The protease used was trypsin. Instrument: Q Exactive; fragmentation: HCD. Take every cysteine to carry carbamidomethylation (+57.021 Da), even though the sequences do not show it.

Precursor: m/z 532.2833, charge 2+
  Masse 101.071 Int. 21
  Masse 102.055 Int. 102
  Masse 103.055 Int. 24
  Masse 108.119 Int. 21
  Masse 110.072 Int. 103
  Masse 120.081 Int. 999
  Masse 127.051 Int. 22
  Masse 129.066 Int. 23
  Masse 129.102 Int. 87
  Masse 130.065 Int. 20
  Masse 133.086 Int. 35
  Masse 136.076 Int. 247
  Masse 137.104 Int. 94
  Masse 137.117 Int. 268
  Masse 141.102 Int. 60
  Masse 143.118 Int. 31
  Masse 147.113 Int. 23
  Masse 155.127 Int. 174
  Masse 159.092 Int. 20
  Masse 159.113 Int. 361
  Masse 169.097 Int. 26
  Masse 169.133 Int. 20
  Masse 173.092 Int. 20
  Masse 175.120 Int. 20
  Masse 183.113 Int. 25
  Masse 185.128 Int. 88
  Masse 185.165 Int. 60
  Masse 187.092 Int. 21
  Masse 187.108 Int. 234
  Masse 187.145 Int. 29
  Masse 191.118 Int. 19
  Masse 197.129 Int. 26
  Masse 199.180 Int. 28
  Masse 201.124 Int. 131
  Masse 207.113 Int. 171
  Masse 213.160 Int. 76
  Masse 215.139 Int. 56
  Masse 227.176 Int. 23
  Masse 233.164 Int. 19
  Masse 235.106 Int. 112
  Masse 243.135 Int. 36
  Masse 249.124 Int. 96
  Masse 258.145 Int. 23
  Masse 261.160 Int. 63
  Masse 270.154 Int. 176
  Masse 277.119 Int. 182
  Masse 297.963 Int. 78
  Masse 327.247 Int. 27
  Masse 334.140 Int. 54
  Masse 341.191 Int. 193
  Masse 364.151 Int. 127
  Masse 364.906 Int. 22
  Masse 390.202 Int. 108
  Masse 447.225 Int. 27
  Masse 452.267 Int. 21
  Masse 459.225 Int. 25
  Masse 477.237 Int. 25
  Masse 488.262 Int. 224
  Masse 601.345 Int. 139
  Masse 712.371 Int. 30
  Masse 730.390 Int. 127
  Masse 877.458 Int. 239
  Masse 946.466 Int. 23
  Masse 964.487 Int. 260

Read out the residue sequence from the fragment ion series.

The precursor's neutral mass is 1062.552 Da, given m/z 532.2833 and charge 2+.

y ladder, read from the C-terminal end, beginning with water plus a proton (19.018):
y1 155.127: +136.109 = K(+8.01)
y2 270.154: +115.027 = D
y3 341.191: +71.037 = A
y4 488.262: +147.071 = F
y5 601.345: +113.083 = L/I
y6 730.390: +129.045 = E
y7 877.458: +147.068 = F
y8 964.487: +87.029 = S
From the last y ion to the whole peptide (MH+): 99.07 = V

The assignment is VSFELFADK(+8.01), and calculation gives its mass as 1062.548 Da. The masses do not tell L from I, so that choice is not read from the ladders.

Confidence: 99%
Annotated peaks: imm. E at 102.055, imm. F at 120.081, y1-H2O+ at 137.117, y1+ at 155.127, a2+ at 159.113, b2-H2O+ at 169.097, b2+ at 187.108, int(SF-CO) at 207.113, int(EL-CO) at 215.139, int(LF-CO) at 233.164, int(SF) at 235.106, int(EL) at 243.135, int(FE-CO) at 249.124, int(LF) at 261.160, y2+ at 270.154, int(FE) at 277.119, int(FAD) at 334.140, y3+ at 341.191, int(SFE) at 364.151, int(FEL) at 390.202, int(LFAD) at 447.225, int(SFEL) at 477.237, y4+ at 488.262, y5+ at 601.345, y6-H2O+ at 712.371, y6+ at 730.390, y7+ at 877.458, y8+ at 964.487